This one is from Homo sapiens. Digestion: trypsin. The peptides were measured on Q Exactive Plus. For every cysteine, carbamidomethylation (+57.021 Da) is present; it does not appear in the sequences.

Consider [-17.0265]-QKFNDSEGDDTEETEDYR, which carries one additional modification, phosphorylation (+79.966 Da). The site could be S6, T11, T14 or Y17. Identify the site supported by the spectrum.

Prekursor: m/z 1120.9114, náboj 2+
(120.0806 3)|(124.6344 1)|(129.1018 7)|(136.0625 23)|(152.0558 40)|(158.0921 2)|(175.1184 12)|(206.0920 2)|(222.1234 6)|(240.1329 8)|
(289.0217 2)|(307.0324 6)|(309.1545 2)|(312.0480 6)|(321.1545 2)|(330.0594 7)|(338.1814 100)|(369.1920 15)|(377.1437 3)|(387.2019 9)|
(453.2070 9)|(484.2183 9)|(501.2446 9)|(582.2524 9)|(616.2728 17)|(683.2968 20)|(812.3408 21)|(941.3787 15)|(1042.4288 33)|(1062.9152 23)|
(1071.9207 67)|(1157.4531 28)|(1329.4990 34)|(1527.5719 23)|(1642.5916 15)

Putting the modification on S6 matches y8+ at 1042.4288, y9+ at 1157.4531 and y11+ at 1329.4990; putting it on T11 does not. The ions y8+ at 1042.4288, y9+ at 1157.4531 and y11+ at 1329.4990 fit S6 and not T14. Supporting ion data: y2+ at 338.1814, y8+ at 1042.4288 and y11+ at 1329.4990. Fit: S6, not Y17. Site assignment: S6 ([-17.0265]-QKFNDS[+79.9663]EGDDTEETEDYR).

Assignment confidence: 99%
Interpreted peaks: 175.1184 = y1+, 338.1814 = y2+, 453.2070 = y3+, 582.2524 = y4+, 683.2968 = y5+, 812.3408 = y6+, 941.3787 = y7+, 1042.4288 = y8+, 1157.4531 = y9+, 1329.4990 = y11+, 240.1329 = b2+, 387.2019 = b3+, 501.2446 = b4+, 616.2728 = b5+, 158.0921 = y1-NH3+, 321.1545 = y2-NH3+, 1527.5719 = y13-H3PO4+, 1642.5916 = y14-H3PO4+, 222.1234 = b2-H2O+, 369.1920 = b3-H2O+, 484.2183 = b4-NH3+, 1071.9207 = precursor-H3PO4++, 377.1437 = internal FND, 120.0806 = immonium F